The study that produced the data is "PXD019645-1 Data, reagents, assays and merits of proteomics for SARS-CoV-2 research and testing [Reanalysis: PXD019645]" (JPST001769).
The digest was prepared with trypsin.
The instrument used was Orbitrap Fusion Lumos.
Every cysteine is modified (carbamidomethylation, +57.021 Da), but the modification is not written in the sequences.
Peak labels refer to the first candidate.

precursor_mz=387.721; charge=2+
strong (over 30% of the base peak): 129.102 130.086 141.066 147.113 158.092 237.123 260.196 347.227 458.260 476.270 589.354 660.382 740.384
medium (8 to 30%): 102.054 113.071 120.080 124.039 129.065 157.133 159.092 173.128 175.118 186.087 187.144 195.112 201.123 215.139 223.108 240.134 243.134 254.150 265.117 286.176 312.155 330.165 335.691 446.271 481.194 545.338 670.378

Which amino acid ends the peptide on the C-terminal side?
Lysine, i.e. K.

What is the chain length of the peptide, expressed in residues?
7 residues.

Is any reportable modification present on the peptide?
The answer is no.

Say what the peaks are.
147.11 is y1+ +K, 260.20 is y2+ +L, 347.23 is y3+ +S, 476.27 is y4+ +E, 589.35 is y5+ +L, 186.09 is b2+ +NA, 129.10 is y1-H2O+, 130.09 is y1-NH3+, 458.26 is y4-H2O+, 286.18 is y5-H2O++, 158.09 is a2+, 173.13 is internal SL-CO, 201.12 is internal SL, 215.14 is internal LE-CO, 243.13 is internal LE, 312.16 is internal LES-H2O, 330.17 is internal LES, 102.05 is immonium E

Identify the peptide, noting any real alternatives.
1. NALESLK (very high, 99%)

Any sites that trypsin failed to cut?
Zero.

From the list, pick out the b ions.
b2.